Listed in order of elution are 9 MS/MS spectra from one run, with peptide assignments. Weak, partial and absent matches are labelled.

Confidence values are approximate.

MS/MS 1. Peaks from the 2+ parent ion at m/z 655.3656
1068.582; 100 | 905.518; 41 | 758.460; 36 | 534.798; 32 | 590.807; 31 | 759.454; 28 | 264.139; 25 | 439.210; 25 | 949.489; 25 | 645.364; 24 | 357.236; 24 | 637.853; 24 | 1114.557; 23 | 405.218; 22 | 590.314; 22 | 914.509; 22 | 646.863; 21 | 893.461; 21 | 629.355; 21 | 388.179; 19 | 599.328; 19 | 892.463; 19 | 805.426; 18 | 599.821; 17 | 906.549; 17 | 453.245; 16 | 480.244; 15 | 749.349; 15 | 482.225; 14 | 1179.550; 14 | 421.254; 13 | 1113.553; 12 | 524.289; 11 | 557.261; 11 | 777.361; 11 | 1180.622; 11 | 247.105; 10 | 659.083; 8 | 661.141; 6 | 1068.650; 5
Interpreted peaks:
y5	645.364
y6 +L	758.460
y7 +F	905.518
y8 +Y	1068.582
y8++	534.798
b3 +IQY	405.218
y9-NH3++	590.314
parent-NH3++	646.863
Proposed sequence: IQYFLDNLKR
Match confidence: fairly high
Also possible: none found
Error: -1.8 ppm; Order not shown by the fragments: I1-Q2, D6-R10

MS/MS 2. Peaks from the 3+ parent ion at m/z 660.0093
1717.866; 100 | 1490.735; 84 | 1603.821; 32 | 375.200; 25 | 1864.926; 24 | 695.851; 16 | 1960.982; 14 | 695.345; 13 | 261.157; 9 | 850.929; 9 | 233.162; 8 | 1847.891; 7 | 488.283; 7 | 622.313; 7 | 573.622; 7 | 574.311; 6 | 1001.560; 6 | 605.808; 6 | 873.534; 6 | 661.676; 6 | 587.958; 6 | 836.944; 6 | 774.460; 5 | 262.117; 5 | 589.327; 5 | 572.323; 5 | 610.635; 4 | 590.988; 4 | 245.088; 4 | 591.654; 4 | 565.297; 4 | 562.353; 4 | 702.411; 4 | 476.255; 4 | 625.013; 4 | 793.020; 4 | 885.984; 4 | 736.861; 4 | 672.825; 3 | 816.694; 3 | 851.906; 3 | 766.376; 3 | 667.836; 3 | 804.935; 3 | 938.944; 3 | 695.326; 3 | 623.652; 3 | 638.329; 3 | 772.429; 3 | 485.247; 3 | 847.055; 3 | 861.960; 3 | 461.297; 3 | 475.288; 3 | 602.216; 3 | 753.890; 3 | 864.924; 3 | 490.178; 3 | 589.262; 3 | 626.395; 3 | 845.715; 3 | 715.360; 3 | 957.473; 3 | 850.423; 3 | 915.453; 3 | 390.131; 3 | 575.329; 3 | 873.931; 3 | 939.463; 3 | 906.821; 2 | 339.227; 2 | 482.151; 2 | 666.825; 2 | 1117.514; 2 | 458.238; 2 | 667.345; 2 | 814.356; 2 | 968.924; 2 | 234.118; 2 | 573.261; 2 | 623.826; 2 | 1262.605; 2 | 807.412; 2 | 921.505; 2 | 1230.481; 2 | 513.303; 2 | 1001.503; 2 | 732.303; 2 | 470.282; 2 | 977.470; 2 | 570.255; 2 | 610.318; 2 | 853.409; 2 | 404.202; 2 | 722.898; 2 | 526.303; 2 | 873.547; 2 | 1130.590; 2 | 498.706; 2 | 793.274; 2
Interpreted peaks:
y5	574.311
y6 +K	702.411
y9 +EVA	1001.560
y10 +E	1130.590
y12++ +SD	666.825
y13++ +G	695.345
y14 +T	1490.735
y15 +L	1603.821
y17 +FN	1864.926
y17+++	622.313
b2 +IF	261.157
b3 +N	375.200
b4 +L	488.283
b5 +T	589.327
b9	977.470
b16	1717.866
y14-H2O++	736.861
y17-NH3	1847.891
b4-H2O	470.282
b16-H2O++	850.423
b16-NH3++	850.929
a2	233.162
int FN	262.117
y13++ M+1	695.851
Proposed sequence: IFNLTGSDEEVAKEAINK
Match confidence: high
Also possible: none found
Error: +0.3 ppm; Order not shown by the fragments: S7-D8, E10-A12, E14-I16, N17-K18

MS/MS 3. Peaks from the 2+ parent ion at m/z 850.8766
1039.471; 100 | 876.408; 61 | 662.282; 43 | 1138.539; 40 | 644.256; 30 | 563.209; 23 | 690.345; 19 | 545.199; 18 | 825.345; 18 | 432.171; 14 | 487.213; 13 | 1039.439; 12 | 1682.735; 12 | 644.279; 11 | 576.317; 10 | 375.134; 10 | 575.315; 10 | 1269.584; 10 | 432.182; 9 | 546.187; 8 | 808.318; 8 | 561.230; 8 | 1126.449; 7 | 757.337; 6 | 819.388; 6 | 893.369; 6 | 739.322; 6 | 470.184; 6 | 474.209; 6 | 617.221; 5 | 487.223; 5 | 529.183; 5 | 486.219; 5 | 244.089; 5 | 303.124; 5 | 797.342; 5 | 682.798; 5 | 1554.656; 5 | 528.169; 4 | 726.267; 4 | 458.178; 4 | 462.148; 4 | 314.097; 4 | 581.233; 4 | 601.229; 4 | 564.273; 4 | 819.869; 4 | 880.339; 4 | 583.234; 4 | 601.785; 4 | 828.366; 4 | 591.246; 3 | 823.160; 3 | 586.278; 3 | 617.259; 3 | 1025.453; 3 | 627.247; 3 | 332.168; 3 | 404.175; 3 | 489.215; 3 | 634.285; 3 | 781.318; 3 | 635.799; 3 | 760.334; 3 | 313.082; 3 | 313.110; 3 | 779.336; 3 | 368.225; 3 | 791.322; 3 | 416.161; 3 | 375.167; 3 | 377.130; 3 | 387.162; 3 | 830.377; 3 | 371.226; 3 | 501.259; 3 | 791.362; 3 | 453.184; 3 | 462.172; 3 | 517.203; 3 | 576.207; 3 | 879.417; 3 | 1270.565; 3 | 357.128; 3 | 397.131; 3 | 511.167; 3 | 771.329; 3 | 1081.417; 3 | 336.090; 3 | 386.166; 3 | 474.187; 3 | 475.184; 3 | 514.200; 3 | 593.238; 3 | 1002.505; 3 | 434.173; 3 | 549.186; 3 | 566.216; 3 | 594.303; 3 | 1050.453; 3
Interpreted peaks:
y4	575.315
y5 +D	690.345
y6 +E	819.388
y7 +G	876.408
y8 +Y	1039.471
y9 +V	1138.539
y10 +M	1269.584
b3 +TSN	303.124
b4 +E	432.171
b5 +M	563.209
b6 +V	662.282
b7 +Y	825.345
b10 +GED	1126.449
b13 +WEI	1554.656
y3-H2O	371.226
b5-H2O	545.199
b5-NH3	546.187
b6-H2O	644.279
b7-NH3	808.318
a4	404.175
a6	634.285
int NEM	375.134
Proposed sequence: TSNEMVYGEDWEIK
Match confidence: high
Also possible: none found
Error: -0.8 ppm; Order not shown by the fragments: T1-N3, W11-I13

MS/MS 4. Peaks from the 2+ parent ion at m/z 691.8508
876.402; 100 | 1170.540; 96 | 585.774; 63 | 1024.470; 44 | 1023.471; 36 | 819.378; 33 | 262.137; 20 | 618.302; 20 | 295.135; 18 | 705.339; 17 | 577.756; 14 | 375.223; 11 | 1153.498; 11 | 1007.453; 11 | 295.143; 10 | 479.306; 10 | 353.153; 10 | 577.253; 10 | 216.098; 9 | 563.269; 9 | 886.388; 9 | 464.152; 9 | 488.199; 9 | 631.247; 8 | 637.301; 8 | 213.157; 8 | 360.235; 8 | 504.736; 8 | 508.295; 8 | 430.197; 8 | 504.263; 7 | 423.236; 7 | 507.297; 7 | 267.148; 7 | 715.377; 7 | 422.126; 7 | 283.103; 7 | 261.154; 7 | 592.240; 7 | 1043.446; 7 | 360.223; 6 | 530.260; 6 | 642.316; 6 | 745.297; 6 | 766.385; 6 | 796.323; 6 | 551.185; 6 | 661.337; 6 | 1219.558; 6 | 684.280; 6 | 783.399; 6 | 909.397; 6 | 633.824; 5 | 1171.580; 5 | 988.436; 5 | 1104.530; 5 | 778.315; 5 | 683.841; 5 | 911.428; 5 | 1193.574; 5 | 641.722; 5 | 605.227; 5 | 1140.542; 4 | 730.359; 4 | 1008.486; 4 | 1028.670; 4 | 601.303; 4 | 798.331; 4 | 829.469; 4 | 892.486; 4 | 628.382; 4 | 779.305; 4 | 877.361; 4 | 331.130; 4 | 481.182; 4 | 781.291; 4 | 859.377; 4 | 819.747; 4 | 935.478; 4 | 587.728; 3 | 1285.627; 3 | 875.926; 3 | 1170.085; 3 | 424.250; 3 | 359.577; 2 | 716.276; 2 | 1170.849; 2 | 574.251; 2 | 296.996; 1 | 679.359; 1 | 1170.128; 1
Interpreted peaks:
y2 +DK	262.137
y3 +I	375.223
y4 +E	504.263
y5 +N	618.302
y6 +S	705.339
y7 +N	819.378
y8 +G	876.402
y9 +F	1023.471
y10 +F	1170.540
y10++	585.774
y11++ +I	642.316
b2 +VI	213.157
b3 +F	360.223
b4 +F	507.297
b9	1008.486
y8-NH3	859.377
y8-NH3++	430.197
y10-NH3	1153.498
y10-NH3++	577.253
b6-NH3	661.337
b10-NH3	1104.530
b11-NH3	1219.558
int FF-CO	267.148
int FF	295.143
y10-NH3++ M+1	577.756
y9 M+1	1024.470
Proposed sequence: VIFFGNSNEIDK
Match confidence: high
Also possible: none found
Error: -0.5 ppm; Order not shown by the fragments: D11-K12

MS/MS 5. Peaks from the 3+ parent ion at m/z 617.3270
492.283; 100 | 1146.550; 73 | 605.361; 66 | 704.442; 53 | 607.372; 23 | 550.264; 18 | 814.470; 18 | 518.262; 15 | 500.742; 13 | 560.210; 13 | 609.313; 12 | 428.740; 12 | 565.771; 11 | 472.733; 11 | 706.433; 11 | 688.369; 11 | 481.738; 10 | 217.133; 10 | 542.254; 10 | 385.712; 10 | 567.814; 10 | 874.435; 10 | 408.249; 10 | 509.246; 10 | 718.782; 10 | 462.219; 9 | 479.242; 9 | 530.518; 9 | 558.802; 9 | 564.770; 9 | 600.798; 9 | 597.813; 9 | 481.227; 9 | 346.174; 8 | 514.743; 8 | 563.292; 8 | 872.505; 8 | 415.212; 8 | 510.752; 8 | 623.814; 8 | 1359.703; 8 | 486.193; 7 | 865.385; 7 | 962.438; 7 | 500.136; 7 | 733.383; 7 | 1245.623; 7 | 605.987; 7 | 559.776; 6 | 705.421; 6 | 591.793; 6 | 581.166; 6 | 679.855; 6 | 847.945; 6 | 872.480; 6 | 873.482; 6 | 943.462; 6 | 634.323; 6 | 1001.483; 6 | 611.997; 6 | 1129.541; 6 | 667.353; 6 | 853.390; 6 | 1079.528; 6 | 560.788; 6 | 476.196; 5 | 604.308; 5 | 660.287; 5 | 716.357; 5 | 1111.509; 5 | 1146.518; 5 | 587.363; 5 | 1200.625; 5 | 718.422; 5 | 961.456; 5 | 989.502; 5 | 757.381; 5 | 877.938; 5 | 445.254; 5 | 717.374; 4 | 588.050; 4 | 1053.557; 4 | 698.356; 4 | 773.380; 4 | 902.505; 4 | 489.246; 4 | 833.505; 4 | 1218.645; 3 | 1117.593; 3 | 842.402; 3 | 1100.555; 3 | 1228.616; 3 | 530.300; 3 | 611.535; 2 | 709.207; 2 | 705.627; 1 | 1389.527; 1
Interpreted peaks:
y6	705.421
y8++ +PS	445.254
y10 +NN	1117.593
y11 +Q	1245.623
y12 +N	1359.703
b6	733.383
b8 +NN	961.456
y8-NH3	872.480
y10-NH3	1100.555
y11-NH3	1228.616
b6-NH3	716.357
b8-H2O	943.462
y8-NH3 M+1	873.482
Proposed sequence: YTLINQNNPSLSKTEK
Match confidence: fairly high
Also possible: none found
Error: +0.6 ppm; Order not shown by the fragments: Y1-I4, P9-S10, L11-K16

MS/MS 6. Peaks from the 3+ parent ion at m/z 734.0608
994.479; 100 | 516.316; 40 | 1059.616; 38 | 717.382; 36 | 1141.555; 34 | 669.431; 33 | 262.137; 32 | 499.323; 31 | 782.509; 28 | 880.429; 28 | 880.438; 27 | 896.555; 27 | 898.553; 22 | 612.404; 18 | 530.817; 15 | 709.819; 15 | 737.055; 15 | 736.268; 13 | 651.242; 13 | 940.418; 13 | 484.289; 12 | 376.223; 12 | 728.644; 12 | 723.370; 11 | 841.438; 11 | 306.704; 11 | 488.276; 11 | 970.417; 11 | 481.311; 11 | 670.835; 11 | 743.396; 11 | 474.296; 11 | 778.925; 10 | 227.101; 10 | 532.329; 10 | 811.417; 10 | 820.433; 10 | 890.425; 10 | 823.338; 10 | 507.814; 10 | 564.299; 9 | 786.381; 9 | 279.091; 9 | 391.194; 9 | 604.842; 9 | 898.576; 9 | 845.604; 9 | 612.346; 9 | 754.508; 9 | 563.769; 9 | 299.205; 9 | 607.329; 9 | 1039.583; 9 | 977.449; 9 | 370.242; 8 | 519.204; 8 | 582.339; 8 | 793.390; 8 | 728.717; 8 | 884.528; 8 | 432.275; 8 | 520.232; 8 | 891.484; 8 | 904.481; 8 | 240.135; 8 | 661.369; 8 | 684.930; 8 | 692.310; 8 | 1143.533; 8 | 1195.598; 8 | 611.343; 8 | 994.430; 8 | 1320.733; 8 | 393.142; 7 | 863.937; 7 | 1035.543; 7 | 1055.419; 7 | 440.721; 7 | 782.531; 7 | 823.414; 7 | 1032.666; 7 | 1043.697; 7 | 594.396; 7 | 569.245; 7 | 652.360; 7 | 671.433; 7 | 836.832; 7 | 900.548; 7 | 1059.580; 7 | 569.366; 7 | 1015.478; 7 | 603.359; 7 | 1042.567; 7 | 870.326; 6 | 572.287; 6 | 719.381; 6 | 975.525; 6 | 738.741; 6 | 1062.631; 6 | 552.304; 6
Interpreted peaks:
y2 +DK	262.137
y4 +VI	474.296
y6 +DQ	717.382
y7 +Y	880.438
y7++	440.721
y8 +N	994.479
y9 +F	1141.555
y11++ +NY	709.819
b3 +KAV	299.205
b5 +SL	499.323
b6 +I	612.404
b6++	306.704
b7 +G	669.431
b8 +I	782.509
b9 +N	896.555
b10 +Y	1059.616
b12 +FN	1320.733
b15++ +YDQ	863.937
y8-NH3	977.449
y13-NH3++	786.381
b5-H2O	481.311
b6-H2O	594.396
b12-NH3++	652.360
b16-H2O++	904.481
int INY	391.194
Proposed sequence: KAVSLIGINYFNYDQVIDK
Match confidence: high
Also possible: none found
Error: +1.4 ppm; Order not shown by the fragments: K1-V3, S4-L5, D14-Q15, V16-I17, D18-K19

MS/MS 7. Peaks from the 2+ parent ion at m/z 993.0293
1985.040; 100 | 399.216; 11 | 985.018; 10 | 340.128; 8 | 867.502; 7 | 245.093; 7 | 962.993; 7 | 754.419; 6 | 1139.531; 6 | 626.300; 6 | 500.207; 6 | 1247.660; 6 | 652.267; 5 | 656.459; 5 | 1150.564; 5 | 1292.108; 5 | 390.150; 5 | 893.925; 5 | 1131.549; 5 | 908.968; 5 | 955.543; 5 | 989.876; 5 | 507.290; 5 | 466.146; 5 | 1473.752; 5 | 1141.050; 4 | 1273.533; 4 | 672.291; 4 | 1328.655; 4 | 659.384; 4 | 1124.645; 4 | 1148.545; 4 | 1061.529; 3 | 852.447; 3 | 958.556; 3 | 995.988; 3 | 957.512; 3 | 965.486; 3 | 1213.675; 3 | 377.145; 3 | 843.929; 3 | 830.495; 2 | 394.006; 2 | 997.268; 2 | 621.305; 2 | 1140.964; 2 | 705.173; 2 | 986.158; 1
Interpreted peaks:
y3 +SHR	399.216
y6 +LEI	754.419
y7 +I	867.502
y10 +GLS	1124.645
y17++	957.512
b14	1473.752
parent	1985.040
Proposed sequence: AVLNFNDSGLSILEISHR
Match confidence: fairly high
Also possible: none found
Error: +3.2 ppm; Order not shown by the fragments: V2-S8, G9-S11, L13-E14, S16-R18

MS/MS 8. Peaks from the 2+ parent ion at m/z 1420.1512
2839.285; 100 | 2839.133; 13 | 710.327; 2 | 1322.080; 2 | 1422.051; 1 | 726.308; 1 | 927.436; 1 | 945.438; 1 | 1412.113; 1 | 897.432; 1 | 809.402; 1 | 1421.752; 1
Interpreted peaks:
y5	710.327
y6 +V	809.402
parent	2839.285
Proposed sequence: TVPSYSQYDILNSQESMSVFQEMR
Match confidence: low
Also possible: none found

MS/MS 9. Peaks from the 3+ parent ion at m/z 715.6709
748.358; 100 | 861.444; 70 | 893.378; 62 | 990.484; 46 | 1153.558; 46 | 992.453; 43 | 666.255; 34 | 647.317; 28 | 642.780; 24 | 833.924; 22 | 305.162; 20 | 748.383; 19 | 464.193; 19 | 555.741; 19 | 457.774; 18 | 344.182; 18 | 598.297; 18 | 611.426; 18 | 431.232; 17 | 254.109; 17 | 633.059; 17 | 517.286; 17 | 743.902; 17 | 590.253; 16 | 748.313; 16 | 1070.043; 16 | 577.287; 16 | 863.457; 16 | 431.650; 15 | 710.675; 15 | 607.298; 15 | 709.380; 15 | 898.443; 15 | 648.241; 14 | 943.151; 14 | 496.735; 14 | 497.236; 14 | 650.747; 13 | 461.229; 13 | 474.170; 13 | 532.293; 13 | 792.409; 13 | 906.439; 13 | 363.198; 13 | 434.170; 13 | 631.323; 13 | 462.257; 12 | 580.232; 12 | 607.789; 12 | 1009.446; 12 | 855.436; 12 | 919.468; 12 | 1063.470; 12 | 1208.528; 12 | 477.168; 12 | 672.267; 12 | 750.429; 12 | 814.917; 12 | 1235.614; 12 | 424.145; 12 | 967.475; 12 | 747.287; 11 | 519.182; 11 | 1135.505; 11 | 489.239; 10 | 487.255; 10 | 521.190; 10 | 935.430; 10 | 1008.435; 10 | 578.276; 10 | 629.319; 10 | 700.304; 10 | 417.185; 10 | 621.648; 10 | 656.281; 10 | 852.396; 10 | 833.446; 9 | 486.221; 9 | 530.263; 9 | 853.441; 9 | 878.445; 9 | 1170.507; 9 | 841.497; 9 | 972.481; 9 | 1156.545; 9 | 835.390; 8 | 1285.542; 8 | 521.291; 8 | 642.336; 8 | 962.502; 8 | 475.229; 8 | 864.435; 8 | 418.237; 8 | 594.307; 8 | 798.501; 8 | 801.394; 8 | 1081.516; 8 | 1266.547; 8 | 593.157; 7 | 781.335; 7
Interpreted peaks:
y4	461.229
y5 +W	647.317
y6 +T	748.358
y7 +L	861.444
y7++	431.232
y8 +E	990.484
y9 +Y	1153.558
y9++	577.287
y16++	906.439
b6	519.182
b7 +F	666.255
b9 +LN	893.378
b10 +V	992.453
y8-H2O	972.481
y10-NH3	1235.614
y14-NH3++	833.924
b7-H2O	648.241
b12-H2O	1266.547
int ELT	344.182
int ELTW	530.263
Proposed sequence: SDMGAGFLNVYELTWEGQK
Match confidence: high
Also possible: none found
Error: +1.1 ppm; Order not shown by the fragments: S1-M3, G4-G6, L8-N9, E16-K19

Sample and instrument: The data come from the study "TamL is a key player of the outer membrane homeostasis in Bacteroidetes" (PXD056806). The sample under study is from Flavobacterium johnsoniae. Recorded for this sample: medium: CYE medium. The proteins were cleaved with trypsin. What were the spectra measured on? timsTOF Pro.